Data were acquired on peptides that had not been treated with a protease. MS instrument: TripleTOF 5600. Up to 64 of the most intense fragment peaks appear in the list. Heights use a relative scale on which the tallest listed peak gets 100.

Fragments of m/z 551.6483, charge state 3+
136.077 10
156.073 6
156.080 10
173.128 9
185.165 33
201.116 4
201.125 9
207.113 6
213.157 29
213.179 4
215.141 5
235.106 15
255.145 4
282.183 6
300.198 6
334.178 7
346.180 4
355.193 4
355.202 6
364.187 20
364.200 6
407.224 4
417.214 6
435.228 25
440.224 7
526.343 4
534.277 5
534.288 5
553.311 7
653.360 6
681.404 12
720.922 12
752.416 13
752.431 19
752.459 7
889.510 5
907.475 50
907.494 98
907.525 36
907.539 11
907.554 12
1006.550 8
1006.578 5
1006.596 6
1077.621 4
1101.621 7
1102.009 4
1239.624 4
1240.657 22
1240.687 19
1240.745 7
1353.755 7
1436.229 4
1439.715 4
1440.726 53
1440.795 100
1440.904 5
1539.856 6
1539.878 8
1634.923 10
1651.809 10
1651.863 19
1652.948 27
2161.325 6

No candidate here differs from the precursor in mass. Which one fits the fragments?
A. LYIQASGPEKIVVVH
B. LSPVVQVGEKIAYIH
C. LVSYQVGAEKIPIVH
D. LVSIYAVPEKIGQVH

D

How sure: almost certain
Ions assigned:
136.077 immonium Y
185.165 a2+
213.157 b2+
255.145 y2+
282.183 b3-H2O+
334.178 int YAV
364.187 int SIY
440.224 y4+
553.311 y5+
653.360 int PEKIGQ
681.404 y6+
907.494 y8+
1006.578 y9+
1077.621 y10+
1240.657 y11+
1353.755 y12+
1440.795 y13+
1539.856 y14+
1652.948 parent+